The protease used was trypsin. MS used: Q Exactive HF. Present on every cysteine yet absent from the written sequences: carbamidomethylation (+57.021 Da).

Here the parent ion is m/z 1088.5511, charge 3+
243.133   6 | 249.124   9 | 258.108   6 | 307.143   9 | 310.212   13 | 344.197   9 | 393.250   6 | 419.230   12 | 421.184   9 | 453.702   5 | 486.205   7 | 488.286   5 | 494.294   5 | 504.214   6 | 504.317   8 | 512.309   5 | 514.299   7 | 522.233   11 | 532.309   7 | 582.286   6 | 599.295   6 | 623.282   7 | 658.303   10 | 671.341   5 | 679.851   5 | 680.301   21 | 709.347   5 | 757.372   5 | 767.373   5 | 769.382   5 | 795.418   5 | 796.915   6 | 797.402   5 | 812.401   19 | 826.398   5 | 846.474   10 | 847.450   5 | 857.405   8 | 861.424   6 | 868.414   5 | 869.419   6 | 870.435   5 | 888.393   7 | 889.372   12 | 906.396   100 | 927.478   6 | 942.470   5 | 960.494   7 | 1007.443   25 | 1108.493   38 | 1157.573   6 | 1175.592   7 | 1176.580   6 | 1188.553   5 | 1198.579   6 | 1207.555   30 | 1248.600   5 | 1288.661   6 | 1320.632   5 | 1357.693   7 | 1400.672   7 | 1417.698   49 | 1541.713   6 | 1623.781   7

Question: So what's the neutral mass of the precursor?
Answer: It comes to 3262.631 Da, via (m/z − 1.00728) × 3.

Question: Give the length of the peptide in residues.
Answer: The peptide is 31 residues long.

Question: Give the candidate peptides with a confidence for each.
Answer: FTIGIVDDVTNLSLETGAPIVTTPEGTTNCK (0.99)

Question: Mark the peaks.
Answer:
243.133 int(LE)
249.124 b2
307.143 y2
310.212 int(PIV)
344.197 b3-H2O
419.230 b4
421.184 y3
453.702 y8^2+
504.214 y4-H2O
504.317 a5
512.309 int(PIVTT)
514.299 b5-H2O
522.233 y4
532.309 b5
623.282 y5
680.301 y6
709.347 y13^2+
861.424 b8
888.393 y8-H2O
889.372 y8-NH3
906.396 y8
960.494 b9
1007.443 y9
1108.493 y10
1157.573 b11-H2O
1175.592 b11
1207.555 y11
1288.661 b12
1320.632 y12
1357.693 b13-H2O
1400.672 y13-NH3
1417.698 y13